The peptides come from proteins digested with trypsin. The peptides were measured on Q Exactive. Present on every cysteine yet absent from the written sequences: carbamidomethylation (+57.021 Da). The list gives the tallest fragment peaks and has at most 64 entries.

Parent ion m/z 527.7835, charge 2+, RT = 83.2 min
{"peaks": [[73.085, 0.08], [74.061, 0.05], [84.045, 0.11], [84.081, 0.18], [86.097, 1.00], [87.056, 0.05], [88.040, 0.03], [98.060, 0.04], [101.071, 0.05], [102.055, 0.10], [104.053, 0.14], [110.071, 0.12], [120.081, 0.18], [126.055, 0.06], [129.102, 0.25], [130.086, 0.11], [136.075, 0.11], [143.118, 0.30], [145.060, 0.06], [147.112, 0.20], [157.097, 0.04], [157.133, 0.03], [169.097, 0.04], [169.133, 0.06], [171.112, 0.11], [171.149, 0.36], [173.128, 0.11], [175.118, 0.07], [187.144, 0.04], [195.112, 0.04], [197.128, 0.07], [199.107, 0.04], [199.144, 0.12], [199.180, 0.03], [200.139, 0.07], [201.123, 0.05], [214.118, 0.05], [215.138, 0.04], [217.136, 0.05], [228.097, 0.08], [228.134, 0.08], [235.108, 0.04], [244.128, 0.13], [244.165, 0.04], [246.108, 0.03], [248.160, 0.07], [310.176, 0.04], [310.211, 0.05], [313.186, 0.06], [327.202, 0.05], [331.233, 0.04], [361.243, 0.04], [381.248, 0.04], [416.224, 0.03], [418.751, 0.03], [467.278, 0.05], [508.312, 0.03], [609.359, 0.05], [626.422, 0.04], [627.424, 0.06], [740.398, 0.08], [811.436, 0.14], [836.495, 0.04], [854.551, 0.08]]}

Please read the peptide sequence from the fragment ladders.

Neutral mass 1053.552 Da (precursor m/z 527.7835, 2+).

y series, reading in from the C-terminus, initial value water plus a proton (19.018):
y1 147.112: +128.094 = K
y2 248.160: +101.048 = T
y3 361.243: +113.083 = L/I
y4 508.312: +147.069 = F
y5 609.359: +101.047 = T
y6 740.398: +131.039 = M
y7 811.436: +71.038 = A
End of the y ladder to MH+: 243.12 = maybe D + K, or R + S; order not shown

For the b series, read from the N-terminus and start from a proton (1.007):
b2 145.060: +144.053 = maybe G + S; order not shown
b3 244.128: +99.068 = V

From these steps alone: (144.053 Da)VAMTFLTK. L = Leu or Ile.

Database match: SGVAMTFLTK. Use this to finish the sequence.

Gap 144.053 -> SG (144.053)
Whole peptide: calculated 1053.553 Da, measured 1053.552.

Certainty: confident
Peak annotations: T immonium at 74.061, K-NH3 immonium at 84.081, L/I immonium at 86.097, M immonium at 104.053, F immonium at 120.081, y1-H2O at 129.102, y1-NH3 at 130.086, b2 at 145.060, y1 at 147.112, internal GVA at 228.134, b3 at 244.128, y2 at 248.160, y3 at 361.243, y4 at 508.312, y5 at 609.359, y6 at 740.398, y7 at 811.436